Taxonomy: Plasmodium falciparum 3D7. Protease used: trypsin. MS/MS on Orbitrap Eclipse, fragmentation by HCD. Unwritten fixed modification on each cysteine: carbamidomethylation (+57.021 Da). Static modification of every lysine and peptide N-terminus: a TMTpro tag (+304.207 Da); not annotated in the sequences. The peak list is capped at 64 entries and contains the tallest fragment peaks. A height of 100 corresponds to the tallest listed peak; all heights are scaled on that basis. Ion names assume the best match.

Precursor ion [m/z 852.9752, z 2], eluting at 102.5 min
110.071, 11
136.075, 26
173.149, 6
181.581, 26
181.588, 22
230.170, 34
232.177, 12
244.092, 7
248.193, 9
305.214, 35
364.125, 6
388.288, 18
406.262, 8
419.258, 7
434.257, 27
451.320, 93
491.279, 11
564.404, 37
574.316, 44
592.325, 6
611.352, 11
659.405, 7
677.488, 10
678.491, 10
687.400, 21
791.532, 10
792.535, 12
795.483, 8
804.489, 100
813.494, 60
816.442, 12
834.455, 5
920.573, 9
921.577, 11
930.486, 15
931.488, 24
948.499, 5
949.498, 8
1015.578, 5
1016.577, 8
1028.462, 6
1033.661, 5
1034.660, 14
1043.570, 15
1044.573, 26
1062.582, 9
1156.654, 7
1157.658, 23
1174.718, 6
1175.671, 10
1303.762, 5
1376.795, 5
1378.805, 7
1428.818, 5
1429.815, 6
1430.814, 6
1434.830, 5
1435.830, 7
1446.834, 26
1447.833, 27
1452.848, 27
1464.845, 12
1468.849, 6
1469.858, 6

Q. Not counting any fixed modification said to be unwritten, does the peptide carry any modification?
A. Yes, namely phosphorylation on T3.

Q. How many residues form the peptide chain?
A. Length: 9 residues.

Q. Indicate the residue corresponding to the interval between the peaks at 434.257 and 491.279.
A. Observed 57.022, residue mass 57.021, matched to glycine (G).

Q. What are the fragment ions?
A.
451.32  y1
564.40  y2
677.49  y3
791.53  y4
920.57  y5
1033.66  y6
434.26  b1
491.28  b2
1028.46  b6
574.32  b3-H3PO4
687.40  b4-H3PO4
816.44  b5-H3PO4
930.49  b6-H3PO4
1043.57  b7-H3PO4
1156.65  b8-H3PO4
406.26  a1
305.21  intact tag

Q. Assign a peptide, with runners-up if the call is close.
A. EGT(ph)IENILK
Confidence: 99%

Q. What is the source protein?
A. WD repeat-containing protein 26, putative (PF3D7_0518600, Q8I3S4), residues 769 to 777.

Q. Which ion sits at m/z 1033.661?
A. m/z: 1033.661 | Ion: y6 | Description: the last 6 residues (IENILK), charge 1+

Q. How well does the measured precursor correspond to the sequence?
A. Error +0.1 ppm vs. calculated m/z 852.9751.

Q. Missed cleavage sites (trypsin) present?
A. None.